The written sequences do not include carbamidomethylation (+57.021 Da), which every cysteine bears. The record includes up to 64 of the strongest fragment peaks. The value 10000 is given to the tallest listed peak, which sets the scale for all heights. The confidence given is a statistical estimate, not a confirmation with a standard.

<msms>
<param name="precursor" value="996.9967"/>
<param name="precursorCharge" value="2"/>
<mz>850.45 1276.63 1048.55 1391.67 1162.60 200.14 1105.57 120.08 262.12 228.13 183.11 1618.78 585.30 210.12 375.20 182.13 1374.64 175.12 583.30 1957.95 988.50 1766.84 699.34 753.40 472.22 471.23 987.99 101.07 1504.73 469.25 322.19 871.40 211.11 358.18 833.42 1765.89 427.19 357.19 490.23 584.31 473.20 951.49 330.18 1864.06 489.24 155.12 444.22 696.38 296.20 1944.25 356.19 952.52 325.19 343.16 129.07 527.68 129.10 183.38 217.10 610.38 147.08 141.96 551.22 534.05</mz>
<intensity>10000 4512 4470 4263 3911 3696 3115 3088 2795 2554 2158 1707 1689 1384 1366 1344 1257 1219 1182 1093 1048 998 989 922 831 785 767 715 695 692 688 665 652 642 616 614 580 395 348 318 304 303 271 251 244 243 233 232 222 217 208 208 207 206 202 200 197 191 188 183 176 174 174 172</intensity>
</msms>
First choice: QVFNLDNGGPTPGLNFFR (almost certain, 99%)
PTMs: none; Formula: C91H133N25O26; Theoretical neutral mass: 1991.9854 Da; Mass error: -3.3 ppm; Share of listed intensity explained: 83%; Bond coverage: 16 of 17; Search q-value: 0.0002; Observed mass: 1991.979 Da; Stretches of unproven order: Q1-V2
Labelled peaks:
175.12  y1
322.19  y2
469.25  y3
583.30  y4
696.38  y5
753.40  y6
850.45  y7
951.49  y8
1048.55  y9
1105.57  y10
1162.60  y11
1276.63  y12
1391.67  y13
1618.78  y15
228.13  b2
375.20  b3
489.24  b4
833.42  y7-NH3
1374.64  y13-NH3
210.12  b2-H2O
211.11  b2-NH3
357.19  b3-H2O
358.18  b3-NH3
471.23  b4-H2O
472.22  b4-NH3
584.31  b5-H2O
585.30  b5-NH3
699.34  b6-H2O
871.40  b8-NH3
101.07  a1
200.14  a2
987.99  precursor-H2O(2+)
262.12  int(FN)
343.16  int(NLD)
120.08  immonium F

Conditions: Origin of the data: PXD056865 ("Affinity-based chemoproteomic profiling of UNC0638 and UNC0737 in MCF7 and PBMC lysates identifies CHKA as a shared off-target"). Sample source (organism): Homo sapiens. Affinity-based chemoproteomics was used to find protein targets of the G9a/GLP inhibitor UNC0638 and its inactive control UNC0737. A biotinylated UNC0638 analogue on streptavidin beads enriched binders from MCF7 or PBMC lysates pre-incubated with DMSO, UNC0638 or UNC0737 as competitors. Sample conditions: strain: peripheral blood mononuclear cells; material: whole cell lysate; extract: affinity pull-down on immobilised UNC0965 (biotinylated UNC0638). Enzymatic digestion was performed using trypsin. Tandem mass spectra were obtained on Q Exactive. Where isotope peaks gave a fragment's charge, it was converted to its singly charged m/z.